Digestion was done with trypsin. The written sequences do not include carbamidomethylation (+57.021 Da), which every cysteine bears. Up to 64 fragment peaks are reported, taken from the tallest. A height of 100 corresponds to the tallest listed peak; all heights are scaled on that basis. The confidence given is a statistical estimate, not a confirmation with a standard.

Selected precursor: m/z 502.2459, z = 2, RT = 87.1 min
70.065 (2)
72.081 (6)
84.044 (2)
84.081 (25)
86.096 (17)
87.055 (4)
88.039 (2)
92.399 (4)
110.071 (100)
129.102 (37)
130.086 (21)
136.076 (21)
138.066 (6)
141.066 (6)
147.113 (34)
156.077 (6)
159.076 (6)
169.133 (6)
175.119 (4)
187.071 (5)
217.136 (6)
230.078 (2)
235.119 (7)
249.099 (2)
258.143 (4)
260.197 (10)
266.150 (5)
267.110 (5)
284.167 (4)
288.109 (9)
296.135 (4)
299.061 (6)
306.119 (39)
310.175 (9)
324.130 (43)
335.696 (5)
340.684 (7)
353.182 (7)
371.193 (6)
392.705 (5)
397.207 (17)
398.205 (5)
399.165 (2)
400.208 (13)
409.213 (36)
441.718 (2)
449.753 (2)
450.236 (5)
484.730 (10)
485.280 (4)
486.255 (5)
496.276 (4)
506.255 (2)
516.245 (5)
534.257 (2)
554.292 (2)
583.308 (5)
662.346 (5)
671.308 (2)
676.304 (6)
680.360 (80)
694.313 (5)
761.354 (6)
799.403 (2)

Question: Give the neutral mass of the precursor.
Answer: In daltons, 1002.477, from (m/z − 1.00728) × 2.

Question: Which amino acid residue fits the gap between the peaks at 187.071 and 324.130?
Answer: Observed difference: 137.059. Matching residue: histidine (H). Residue mass: 137.059.

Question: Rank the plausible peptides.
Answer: GEHPSVSYK
Probability: 0.99

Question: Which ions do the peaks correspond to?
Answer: 147.113 (y1); 310.175 (y2); 397.207 (y3); 496.276 (y4); 583.308 (y5); 680.360 (y6); 340.684 (y6^2); 409.213 (y7^2); 187.071 (b2); 324.130 (b3); 694.313 (b7); 129.102 (y1-18); 130.086 (y1-17); 662.346 (y6-18); 799.403 (y7-18); 400.208 (y7-18^2); 306.119 (b3-18); 676.304 (b7-18); 159.076 (a2); 296.135 (a3); 235.119 (HP internal); 249.099 (EH-18 internal); 267.110 (EH internal); 371.193 (PSVS internal); 534.257 (PSVSY internal); 70.065 (imm. P); 72.081 (imm. V); 84.044 (imm. E-18); 84.081 (imm. K-17); 110.071 (imm. H); 136.076 (imm. Y)

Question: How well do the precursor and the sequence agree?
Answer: Calc. m/z 502.2458, error +0.2 ppm.